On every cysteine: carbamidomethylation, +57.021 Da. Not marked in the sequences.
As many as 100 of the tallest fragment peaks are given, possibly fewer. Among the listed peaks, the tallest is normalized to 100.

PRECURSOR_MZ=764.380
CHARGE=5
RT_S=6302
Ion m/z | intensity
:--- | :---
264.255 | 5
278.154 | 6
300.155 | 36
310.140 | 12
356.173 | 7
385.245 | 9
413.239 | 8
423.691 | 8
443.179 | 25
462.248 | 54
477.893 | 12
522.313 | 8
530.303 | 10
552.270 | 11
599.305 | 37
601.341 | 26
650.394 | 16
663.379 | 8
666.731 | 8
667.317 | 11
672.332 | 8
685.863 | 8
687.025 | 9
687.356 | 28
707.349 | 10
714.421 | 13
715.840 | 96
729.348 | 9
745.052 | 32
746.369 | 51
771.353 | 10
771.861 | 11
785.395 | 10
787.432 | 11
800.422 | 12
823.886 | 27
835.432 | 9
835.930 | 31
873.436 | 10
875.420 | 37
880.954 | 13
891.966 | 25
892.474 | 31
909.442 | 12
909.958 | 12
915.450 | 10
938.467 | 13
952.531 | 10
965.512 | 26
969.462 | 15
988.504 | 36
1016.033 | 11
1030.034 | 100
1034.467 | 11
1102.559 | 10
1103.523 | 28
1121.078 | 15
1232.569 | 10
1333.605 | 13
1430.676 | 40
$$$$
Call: LADIIHHWNANRLDLFEISQ(+0.98)PTEDLEFHGVMR
Match probability: 95%
Modifications: deamidation on Q20 | Molecular formula: C171H257N47O51S | Bond coverage: 17 of 31 | Protein's organism: Homo sapiens
Peak annotations: {"300.155": "b3", "385.245": "a4", "413.239": "b4", "443.179": "internal PTED", "462.248": "y4", "552.270": "y9 2+", "599.305": "y5", "663.379": "b6", "667.317": "y11 2+", "687.025": "b17 3+", "715.840": "y12 2+", "729.348": "y6-NH3", "746.369": "y6", "771.353": "y13-H2O 2+", "771.861": "y13-NH3 2+", "823.886": "y14 2+", "835.432": "b14 2+", "875.420": "y7", "891.966": "b15 2+", "892.474": "b15 2+ isotope", "965.512": "b16 2+", "988.504": "y8", "1030.034": "b17 2+", "1103.523": "y9", "1121.078": "b19-H2O 2+", "1232.569": "y10", "1333.605": "y11", "1430.676": "y12"}

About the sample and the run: The sample analysed here came from Homo sapiens. Sample conditions: material: cultured cells; fraction: HILIC fraction 10. Peptides were generated by digestion with trypsin. For these spectra the fragmentation method was HCD.